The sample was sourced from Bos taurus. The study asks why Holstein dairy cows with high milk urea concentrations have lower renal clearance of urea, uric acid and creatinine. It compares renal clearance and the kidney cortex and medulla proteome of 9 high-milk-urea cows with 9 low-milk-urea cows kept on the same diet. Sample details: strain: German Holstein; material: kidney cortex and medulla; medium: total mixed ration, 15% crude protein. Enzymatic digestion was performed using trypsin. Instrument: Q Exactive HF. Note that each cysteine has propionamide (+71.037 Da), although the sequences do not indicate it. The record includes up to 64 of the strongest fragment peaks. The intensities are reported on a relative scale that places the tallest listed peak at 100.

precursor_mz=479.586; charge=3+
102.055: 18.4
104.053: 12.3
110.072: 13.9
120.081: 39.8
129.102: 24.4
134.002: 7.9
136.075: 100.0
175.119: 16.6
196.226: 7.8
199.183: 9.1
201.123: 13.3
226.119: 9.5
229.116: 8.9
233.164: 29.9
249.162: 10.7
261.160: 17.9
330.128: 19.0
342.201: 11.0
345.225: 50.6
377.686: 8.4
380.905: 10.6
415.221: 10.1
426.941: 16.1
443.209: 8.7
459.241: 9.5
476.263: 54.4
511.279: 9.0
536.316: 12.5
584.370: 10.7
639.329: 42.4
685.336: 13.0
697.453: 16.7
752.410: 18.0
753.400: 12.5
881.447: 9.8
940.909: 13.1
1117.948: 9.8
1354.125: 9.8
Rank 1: VDDLLELYMGIR - 99%
Mods: none | Chemical formula: C64H105N15O20S | Calculated mass: 1435.7381 Da | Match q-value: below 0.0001 | Source protein: PDZ domain-containing protein GIPC2 (GIPC2, Q1JQD4) | Species: Bos taurus | Order not shown by the fragments: V1-D3, G10-I11
Identified fragments:
- y1, 175.119
- y3, 345.225
- y4, 476.263
- y5, 639.329
- y6, 752.410
- y7, 881.447
- b3, 330.128
- b4, 443.209
- b6, 685.336
- y4-NH3, 459.241
- a4, 415.221
- int(DL-CO), 201.123
- int(DL), 229.116
- int(DLL), 342.201
- immonium E, 102.055
- immonium M, 104.053
- immonium Y, 136.075